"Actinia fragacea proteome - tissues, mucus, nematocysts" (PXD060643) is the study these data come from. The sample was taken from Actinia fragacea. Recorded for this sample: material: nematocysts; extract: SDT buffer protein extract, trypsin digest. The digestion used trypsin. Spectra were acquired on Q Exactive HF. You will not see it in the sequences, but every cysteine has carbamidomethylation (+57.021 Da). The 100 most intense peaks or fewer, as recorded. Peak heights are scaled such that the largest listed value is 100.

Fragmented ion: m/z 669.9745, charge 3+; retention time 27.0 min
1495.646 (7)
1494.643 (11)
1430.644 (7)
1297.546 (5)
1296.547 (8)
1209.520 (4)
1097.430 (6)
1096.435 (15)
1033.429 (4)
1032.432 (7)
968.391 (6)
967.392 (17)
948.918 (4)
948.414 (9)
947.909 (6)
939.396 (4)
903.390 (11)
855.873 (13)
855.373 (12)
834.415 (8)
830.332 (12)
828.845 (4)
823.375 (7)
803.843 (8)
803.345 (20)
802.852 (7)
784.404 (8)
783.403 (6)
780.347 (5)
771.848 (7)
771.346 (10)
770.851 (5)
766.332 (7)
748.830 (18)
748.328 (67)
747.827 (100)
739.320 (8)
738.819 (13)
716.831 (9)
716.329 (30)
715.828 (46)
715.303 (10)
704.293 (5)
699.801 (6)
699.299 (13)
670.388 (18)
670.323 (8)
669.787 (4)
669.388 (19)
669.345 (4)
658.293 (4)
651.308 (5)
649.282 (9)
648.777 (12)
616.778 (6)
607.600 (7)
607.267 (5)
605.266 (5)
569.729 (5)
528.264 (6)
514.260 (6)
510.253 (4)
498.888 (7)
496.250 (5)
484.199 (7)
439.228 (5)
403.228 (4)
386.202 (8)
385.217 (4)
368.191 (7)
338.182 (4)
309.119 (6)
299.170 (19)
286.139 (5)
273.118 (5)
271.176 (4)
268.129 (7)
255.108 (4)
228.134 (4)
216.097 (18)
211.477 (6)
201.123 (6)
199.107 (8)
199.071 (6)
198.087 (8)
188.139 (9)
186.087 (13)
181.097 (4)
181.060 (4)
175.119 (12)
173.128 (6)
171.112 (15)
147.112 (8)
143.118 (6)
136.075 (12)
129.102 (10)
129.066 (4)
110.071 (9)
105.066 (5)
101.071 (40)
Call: LGQSQPTSLEHDM(ox)ETYR
ID confidence: firm
Other contenders: n/a
PTMs: oxidation on M13 | Chemical formula: C83H130N24O32S | Theoretical neutral mass: 2006.9004 Da | Explained intensity: 79% | Bond coverage: 15 of 16 | Source protein: transketolase (LOC116305455, A0A6P8IW28) | Order taken from the database: M13-E14
Peaks accounted for:
m/z 175.119: y1
m/z 338.182: y2
m/z 439.228: y3
m/z 715.303: y5
m/z 830.332: y6
m/z 967.392: y7
m/z 484.199: y7++
m/z 1096.435: y8
m/z 1209.520: y9
m/z 605.266: y9++
m/z 1296.547: y10
m/z 648.777: y10++
m/z 699.299: y11++
m/z 1494.643: y12
m/z 747.827: y12++
m/z 855.373: y14++
m/z 947.909: y16++
m/z 171.112: b2
m/z 299.170: b3
m/z 386.202: b4
m/z 514.260: b5
m/z 651.308: y5-CH4SO
m/z 766.332: y6-CH4SO
m/z 903.390: y7-CH4SO
m/z 1032.432: y8-CH4SO
m/z 616.778: y10-CH4SO++
m/z 1430.644: y12-CH4SO
m/z 715.828: y12-CH4SO++
m/z 738.819: y12-H2O++
m/z 802.852: y13-H2O++
m/z 803.345: y13-NH3++
m/z 823.375: y14-CH4SO++
m/z 939.396: y16-NH3++
m/z 368.191: b4-H2O
m/z 496.250: b5-H2O
m/z 143.118: a2
m/z 271.176: a3
m/z 173.128: int(SL-CO)
m/z 181.097: int(PT-H2O)
m/z 186.087: int(GQ)
m/z 198.087: int(QS-H2O)
m/z 199.107: int(PT)
m/z 201.123: int(SL)
m/z 216.097: int(QS)
m/z 255.108: int(GQS-H2O)
m/z 268.129: int(PTS-H2O)
m/z 273.118: int(GQS)
m/z 286.139: int(PTS)
m/z 528.264: int(PTSLE)
m/z 101.071: immonium Q
m/z 110.071: immonium H
m/z 136.075: immonium Y
m/z 649.282: y10++ isotope
m/z 699.801: y11++ isotope
m/z 716.329: y12-CH4SO++ isotope
m/z 716.831: y12-CH4SO++ 2nd isotope
m/z 739.320: y12-H2O++ isotope
m/z 748.328: y12++ isotope
m/z 748.830: y12++ 2nd isotope
m/z 803.843: y13-NH3++ isotope
m/z 855.873: y14++ isotope
m/z 948.414: y16++ isotope
m/z 948.918: y16++ 2nd isotope
m/z 968.391: y7 isotope
m/z 1033.429: y8-CH4SO isotope
m/z 1097.430: y8 isotope
m/z 1297.546: y10 isotope
m/z 1495.646: y12 isotope